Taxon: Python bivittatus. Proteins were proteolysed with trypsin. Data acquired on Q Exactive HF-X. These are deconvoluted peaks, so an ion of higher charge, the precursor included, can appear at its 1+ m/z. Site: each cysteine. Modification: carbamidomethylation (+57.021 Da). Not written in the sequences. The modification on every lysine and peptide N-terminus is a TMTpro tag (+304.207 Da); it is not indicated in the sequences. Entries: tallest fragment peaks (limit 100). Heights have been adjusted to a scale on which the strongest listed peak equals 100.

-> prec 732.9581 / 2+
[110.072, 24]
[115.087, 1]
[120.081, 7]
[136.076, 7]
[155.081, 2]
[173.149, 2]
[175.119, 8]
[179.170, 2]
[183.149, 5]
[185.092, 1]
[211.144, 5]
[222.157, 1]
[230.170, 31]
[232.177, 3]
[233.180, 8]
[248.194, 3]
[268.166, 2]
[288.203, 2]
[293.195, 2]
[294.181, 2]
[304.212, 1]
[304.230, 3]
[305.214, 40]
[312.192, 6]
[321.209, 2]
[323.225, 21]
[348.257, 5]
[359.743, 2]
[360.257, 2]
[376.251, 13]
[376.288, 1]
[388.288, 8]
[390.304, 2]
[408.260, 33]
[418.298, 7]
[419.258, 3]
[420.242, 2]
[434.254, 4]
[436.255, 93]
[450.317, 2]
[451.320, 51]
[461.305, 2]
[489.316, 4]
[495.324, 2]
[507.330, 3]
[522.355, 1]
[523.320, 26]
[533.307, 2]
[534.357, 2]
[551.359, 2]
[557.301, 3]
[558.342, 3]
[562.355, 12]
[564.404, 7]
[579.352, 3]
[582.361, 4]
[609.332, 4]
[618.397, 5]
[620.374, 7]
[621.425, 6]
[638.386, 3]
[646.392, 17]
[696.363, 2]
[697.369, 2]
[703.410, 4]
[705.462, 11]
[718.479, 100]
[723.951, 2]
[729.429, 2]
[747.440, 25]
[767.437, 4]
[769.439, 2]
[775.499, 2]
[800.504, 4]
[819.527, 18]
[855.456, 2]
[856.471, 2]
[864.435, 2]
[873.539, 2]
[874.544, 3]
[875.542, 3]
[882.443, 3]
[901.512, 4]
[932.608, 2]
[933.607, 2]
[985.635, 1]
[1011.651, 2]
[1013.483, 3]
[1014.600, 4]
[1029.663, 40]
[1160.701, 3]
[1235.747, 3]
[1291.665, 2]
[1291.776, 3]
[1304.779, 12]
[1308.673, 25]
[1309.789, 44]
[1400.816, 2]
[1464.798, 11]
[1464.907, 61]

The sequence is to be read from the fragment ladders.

Charge 2+ and m/z 732.9581 put the neutral mass of the precursor at 1463.902 Da.

Stepping through the y ions from the C-terminus, beginning from water plus a proton (19.018):
y1 451.320: +432.302 = K(+304.21)
y2 564.404: +113.084 = L/I
y3 621.425: +57.021 = G
y4 718.479: +97.054 = P
y5 819.527: +101.048 = T
y6 932.608: +113.081 = L/I
y7 1029.663: +97.055 = P
Delta (MH+ - last y): 435.25 = M with the terminal +304.21

b ions in order from the N-terminus, measured from a proton (1.007):
b1 436.255: +435.248 = M with the terminal +304.21
b2 533.307: +97.052 = P
b3 646.392: +113.085 = L/I
b4 747.440: +101.048 = T
b6 901.512: +154.072 = a gap that may be G + P (this step gives no order)
b7 1014.600: +113.088 = L/I
How far from the last b ion to MH+ minus water? 432.30 = K(+304.21)

Record: peptide MPLTPGIK, matched; mass 1463.903 Da, calculated. Caveat: nothing in these steps tells L from I.

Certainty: 99%
Annotation: 451.320 y1; 564.404 y2; 621.425 y3; 718.479 y4; 359.743 y4²⁺; 819.527 y5; 932.608 y6; 1029.663 y7; 436.255 b1; 533.307 b2; 646.392 b3; 747.440 b4; 901.512 b6; 1014.600 b7; 1011.651 y7-H2O; 729.429 b4-H2O; 408.260 a1; 618.397 a3; 723.951 precursor-H2O²⁺; 1464.907 precursor; 155.081 int PG; 183.149 int PL-CO; 211.144 int PL; 268.166 int PGI; 294.181 int PLT-H2O; 312.192 int PLT; 579.352 int PLTPGI; 305.214 tag ion; 933.607 y6 M+1